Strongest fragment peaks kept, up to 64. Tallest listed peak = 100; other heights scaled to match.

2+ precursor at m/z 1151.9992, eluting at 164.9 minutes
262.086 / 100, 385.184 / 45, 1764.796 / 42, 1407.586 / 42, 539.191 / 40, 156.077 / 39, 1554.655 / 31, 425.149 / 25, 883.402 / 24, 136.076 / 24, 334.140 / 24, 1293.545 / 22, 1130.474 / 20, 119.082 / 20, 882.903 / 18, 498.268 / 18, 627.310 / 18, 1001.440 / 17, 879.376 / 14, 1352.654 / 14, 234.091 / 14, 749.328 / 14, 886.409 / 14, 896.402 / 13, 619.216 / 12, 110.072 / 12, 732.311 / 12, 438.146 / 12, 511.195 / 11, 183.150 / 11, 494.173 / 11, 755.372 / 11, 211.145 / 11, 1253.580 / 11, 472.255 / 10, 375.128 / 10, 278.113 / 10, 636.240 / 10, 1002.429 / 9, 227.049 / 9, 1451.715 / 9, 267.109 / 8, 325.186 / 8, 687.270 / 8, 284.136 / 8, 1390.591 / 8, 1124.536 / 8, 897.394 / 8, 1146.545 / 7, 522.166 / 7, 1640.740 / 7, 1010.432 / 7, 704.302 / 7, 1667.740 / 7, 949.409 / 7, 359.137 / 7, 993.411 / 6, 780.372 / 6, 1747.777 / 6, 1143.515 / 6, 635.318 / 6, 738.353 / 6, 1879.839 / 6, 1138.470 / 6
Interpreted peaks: 156.077 -> y1 +H; 284.136 -> y2 +Q; 385.184 -> y3 +T; 498.268 -> y4 +I; 627.310 -> y5 +E; 755.372 -> y6 +Q; 886.409 -> y7 +M; 1001.440 -> y8 +D; 1130.474 -> y9 +E; 1293.545 -> y10 +Y; 1407.586 -> y11 +N; 704.302 -> y11++; 1554.655 -> y12 +F; 1667.740 -> y13 +L; 1764.796 -> y14 +P; 882.903 -> y14++; 262.086 -> b2 +TC(cam); 425.149 -> b3 +Y; 539.191 -> b4 +N; 636.240 -> b5 +P; 749.328 -> b6 +L; 896.402 -> b7 +F; 1010.432 -> b8 +N; 267.109 -> y2-NH3; 1747.777 -> y14-NH3; 522.166 -> b4-NH3; 619.216 -> b5-NH3; 732.311 -> b6-NH3; 879.376 -> b7-NH3; 993.411 -> b8-NH3; 234.091 -> a2; 511.195 -> a4; 183.150 -> internal-PL-CO; 211.145 -> internal-PL; 278.113 -> internal-YN; 325.186 -> internal-NPL; 438.146 -> internal-C(cam)YN; 472.255 -> internal-NPLF; 635.318 -> internal-PLFNY; 110.072 -> H immonium; 136.076 -> Y immonium; 883.402 -> y14++ iso1
Ranked matches: {"TC(cam)YNPLFNYEDMQEITQH": "99%"}
Mods: carbamidomethylation on C2 | Cleavages seen: 16 of 17 | Source protein: Protein NDRG1 (NDRG1, Q92597)

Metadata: Material from Homo sapiens was analysed. Conditions of this sample: material: FFPE prostate tissue; extract: whole cell protein extract; method: super-SILAC spike-in, SAX fractionation, Q Exactive. Spectra were acquired by HCD fragmentation.